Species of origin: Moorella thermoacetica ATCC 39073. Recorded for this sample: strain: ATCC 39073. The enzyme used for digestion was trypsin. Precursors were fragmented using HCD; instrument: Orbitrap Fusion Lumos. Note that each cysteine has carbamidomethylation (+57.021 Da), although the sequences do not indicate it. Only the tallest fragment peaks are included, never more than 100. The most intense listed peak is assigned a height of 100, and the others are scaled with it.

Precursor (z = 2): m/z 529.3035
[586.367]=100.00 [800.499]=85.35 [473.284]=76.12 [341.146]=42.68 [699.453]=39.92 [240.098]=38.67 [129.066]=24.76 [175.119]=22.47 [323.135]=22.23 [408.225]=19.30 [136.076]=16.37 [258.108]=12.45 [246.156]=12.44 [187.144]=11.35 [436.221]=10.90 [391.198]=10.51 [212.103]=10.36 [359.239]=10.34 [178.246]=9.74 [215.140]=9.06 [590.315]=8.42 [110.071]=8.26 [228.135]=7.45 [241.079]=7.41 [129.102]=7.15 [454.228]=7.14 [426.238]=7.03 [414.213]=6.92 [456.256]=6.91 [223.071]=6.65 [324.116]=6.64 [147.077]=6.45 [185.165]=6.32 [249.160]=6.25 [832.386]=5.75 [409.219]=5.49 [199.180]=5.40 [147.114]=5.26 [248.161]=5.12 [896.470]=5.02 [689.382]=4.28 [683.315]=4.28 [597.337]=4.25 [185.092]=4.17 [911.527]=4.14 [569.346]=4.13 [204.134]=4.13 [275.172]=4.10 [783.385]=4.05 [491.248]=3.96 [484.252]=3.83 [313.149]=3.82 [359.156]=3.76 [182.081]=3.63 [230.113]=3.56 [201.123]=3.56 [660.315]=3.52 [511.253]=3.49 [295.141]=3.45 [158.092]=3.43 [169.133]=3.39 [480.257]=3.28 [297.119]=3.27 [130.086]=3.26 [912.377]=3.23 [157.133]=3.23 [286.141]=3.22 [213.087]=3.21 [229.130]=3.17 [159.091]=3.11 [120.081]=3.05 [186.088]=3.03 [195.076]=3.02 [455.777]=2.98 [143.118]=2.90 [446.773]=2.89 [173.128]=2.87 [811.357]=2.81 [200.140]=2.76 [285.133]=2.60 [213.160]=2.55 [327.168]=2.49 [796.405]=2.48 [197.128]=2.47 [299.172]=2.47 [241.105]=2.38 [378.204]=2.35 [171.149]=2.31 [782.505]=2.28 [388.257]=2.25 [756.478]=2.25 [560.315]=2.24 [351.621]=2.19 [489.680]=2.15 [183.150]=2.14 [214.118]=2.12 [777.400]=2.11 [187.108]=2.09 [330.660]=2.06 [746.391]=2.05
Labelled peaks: {"y1": 175.119, "y2": 246.156, "y3": 359.239, "y4": 473.284, "y5": 586.367, "y6": 699.453, "y7": 800.499, "b2": 258.108, "b3": 359.156, "y1-NH3": 158.092, "y2-NH3": 229.130, "y4-NH3": 456.256, "y5-NH3": 569.346, "y8-NH3": 911.527, "y8-H2O(2+)": 455.777, "b2-H2O": 240.098, "b3-H2O": 341.146, "b4-H2O": 454.228, "a2": 230.113, "int TL-CO": 187.144, "int TL-H2O": 197.128, "int IN-CO": 200.140, "int TL": 215.140, "int IN": 228.135, "int NLA": 299.172}
Proposed sequence: EQTLINLAR (near certain)
Calculated monoisotopic mass: 1056.5928 Da | Precursor error: -0.3 ppm | Matched intensity: 57% | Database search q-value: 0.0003 | Order not shown by the fragments: E1-Q2
Probably mixed in: YLHPGDVLVVNETK, 3+, precursor 528.62. Ions: y1 147.114, y2 248.161, b3 414.213, y4 491.248, y5 590.315, b6 683.315, y6 689.382